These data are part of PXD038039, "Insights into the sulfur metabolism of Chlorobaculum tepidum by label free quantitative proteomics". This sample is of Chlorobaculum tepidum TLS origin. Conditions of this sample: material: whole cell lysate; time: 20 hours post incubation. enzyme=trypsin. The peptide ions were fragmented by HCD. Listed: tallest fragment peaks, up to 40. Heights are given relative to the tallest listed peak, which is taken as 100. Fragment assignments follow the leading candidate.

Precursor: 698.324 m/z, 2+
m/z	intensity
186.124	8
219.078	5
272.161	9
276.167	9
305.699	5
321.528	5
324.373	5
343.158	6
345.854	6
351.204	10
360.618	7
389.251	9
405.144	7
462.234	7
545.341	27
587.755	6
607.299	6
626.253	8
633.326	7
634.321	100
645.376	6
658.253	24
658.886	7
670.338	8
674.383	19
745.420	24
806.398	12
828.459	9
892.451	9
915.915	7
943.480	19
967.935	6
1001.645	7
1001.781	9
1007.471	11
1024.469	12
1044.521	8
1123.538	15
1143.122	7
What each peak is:
m/z 276.167: y2+
m/z 389.251: y3+
m/z 545.341: y5+
m/z 674.383: y6+
m/z 745.420: y7+
m/z 892.451: y8+
m/z 828.459: y8-CH4SO+
m/z 943.480: y9-CH4SO+
m/z 405.144: M(+15.99)AEG internal
Leading candidate: ASETDM(+15.99)AEGVITR [99%]
Formula: C55H94N16O24S
Calculated monoisotopic mass: 1394.6348 Da
Explained intensity: 28%
Cleavages seen: 6 of 12
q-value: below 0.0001
From protein: Small ribosomal subunit biogenesis GTPase RsgA (rsgA, Q8KC52)
Residues: 57-69
Species: Chlorobaculum tepidum
Neutral mass: 1394.633 Da